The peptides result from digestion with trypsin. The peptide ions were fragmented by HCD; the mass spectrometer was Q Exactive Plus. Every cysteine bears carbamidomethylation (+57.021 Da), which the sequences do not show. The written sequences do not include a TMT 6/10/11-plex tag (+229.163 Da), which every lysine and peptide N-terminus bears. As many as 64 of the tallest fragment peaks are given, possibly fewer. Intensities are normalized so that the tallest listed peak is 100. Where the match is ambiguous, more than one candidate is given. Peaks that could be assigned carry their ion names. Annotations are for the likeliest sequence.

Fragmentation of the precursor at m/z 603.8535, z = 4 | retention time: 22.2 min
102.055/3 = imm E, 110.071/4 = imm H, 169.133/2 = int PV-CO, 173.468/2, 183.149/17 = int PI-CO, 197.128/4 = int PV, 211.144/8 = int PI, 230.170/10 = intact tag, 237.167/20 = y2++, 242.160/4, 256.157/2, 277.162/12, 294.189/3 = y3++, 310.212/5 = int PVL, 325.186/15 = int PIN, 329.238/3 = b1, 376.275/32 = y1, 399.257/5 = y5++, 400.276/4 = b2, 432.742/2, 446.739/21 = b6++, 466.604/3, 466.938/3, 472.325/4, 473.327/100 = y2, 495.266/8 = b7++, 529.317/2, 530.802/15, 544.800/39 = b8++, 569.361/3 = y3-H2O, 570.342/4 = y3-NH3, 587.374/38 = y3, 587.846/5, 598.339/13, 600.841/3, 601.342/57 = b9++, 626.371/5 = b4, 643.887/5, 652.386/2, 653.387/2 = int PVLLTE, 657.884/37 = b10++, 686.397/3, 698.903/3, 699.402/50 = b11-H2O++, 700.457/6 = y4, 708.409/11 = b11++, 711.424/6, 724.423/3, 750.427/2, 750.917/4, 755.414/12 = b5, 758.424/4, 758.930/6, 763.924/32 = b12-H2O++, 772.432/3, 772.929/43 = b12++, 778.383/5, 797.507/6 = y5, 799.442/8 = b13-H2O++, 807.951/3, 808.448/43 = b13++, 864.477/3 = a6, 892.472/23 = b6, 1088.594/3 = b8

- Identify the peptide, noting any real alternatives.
  1) VAPEEHPVLLTEAPINPK, 0.99

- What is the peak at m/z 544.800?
  At m/z 544.800: b8++, corresponding to the first 8 residues (VAPEEHPV), charge 2+.

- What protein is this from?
  Actin (CTHT_0062070, G0SE15, Chaetomium thermophilum), residues 96 to 113.

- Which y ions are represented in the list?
  y1, y2, y3, y4 and y5.

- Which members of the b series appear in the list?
  b1, b2, b4, b5, b6, b7, b8, b9, b10, b11, b12 and b13.